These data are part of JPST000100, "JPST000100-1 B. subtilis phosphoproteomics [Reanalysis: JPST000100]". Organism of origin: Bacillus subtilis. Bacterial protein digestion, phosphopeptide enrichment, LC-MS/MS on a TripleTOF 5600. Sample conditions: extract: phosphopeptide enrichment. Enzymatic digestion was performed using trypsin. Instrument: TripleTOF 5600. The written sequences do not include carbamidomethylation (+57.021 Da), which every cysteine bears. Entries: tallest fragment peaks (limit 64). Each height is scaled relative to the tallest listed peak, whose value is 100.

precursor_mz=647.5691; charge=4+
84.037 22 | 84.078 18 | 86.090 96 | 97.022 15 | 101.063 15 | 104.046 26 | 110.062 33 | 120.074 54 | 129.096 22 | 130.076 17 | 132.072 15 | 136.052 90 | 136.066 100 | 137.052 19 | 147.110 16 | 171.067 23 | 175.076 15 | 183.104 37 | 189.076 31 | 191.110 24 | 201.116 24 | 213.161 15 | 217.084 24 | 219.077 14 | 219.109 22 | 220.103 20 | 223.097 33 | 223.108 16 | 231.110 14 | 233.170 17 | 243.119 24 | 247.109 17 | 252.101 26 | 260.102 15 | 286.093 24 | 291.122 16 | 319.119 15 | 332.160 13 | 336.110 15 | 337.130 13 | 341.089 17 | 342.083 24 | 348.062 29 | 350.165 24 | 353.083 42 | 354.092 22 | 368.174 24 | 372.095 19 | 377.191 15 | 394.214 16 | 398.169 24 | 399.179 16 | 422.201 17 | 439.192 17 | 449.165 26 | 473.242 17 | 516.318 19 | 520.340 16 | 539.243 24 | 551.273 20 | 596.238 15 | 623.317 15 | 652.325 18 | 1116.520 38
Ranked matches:
1) MVHNGIEYGDMQLISESYFILK	0.60
2) other	0.40
Observed mass: 2586.247 Da
Peaks accounted for:
mz,ion
147.110,y1
350.165,b3-H2O
368.174,b3
520.340,y4
539.243,b5
652.325,b6